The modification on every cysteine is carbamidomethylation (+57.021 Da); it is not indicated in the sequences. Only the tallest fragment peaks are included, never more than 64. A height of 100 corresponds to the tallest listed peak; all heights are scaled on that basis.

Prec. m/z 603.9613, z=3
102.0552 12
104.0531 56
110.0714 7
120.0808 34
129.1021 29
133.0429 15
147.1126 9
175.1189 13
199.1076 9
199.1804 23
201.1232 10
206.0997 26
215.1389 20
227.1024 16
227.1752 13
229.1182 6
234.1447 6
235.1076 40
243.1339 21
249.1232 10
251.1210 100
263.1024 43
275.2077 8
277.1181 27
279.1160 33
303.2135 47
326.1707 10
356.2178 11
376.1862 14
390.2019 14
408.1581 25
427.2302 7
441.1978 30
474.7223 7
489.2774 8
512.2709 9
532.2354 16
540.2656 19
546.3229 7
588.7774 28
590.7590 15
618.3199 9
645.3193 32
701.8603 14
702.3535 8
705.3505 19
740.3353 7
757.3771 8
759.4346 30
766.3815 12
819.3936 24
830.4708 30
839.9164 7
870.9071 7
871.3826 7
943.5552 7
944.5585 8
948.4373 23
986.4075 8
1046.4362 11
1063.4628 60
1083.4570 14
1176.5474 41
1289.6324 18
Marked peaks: 175.1189 (y1), 303.2135 (y2), 489.2774 (y4), 618.3199 (y5), 705.3505 (y6), 819.3936 (y7), 948.4373 (y8), 474.7223 (y8²⁺), 1063.4628 (y9), 532.2354 (y9²⁺), 1176.5474 (y10), 588.7774 (y10²⁺), 1289.6324 (y11), 645.3193 (y11²⁺), 701.8603 (y12²⁺), 766.3815 (y13²⁺), 839.9164 (y14²⁺), 279.1160 (b2), 408.1581 (b3), 1046.4362 (y9-NH3), 757.3771 (y13-H2O²⁺), 251.1210 (a2), 199.1804 (int. IL-CO), 201.1232 (int. LD-CO), 215.1389 (int. EI-CO), 227.1752 (int. IL), 229.1182 (int. LD), 243.1339 (int. EI), 249.1232 (int. FE-CO), 277.1181 (int. FE), 356.2178 (int. EIL), 390.2019 (int. FEI), 102.0552 (imm E), 104.0531 (imm M), 120.0808 (imm F)
Proposed sequence: MFEILLDENSEADKR
Assignment confidence: 99%
Mods: none
Formula: C77H124N20O28S
Calculated mass: 1808.8615 Da
Precursor mass error: +0.3 ppm
Explained intensity: 65%
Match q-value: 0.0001
Source protein: Protein unc-45 homolog B (UNC45B, Q8IWX7)
Precursor neutral mass: 1808.862 Da
Stretches of unproven order: A12-D13
Probable co-eluting peptide: DFLAGGVAAAVSK (2+, m/z 603.33): 147.1126 (y1), 234.1447 (y2), 263.1024 (b2), 376.1862 (b3), 546.3229 (y6), 759.4346 (y9), 830.4708 (y10), 943.5552 (y11)

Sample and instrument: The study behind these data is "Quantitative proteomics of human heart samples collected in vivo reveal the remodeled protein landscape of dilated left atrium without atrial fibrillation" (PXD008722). Taxonomy: Homo sapiens. Experimental condition: material: right atrium biopsy; clinical group: mitral valve regurgitation; fraction: 10. Digestion protease: trypsin. MS/MS on Q Exactive, fragmentation by HCD.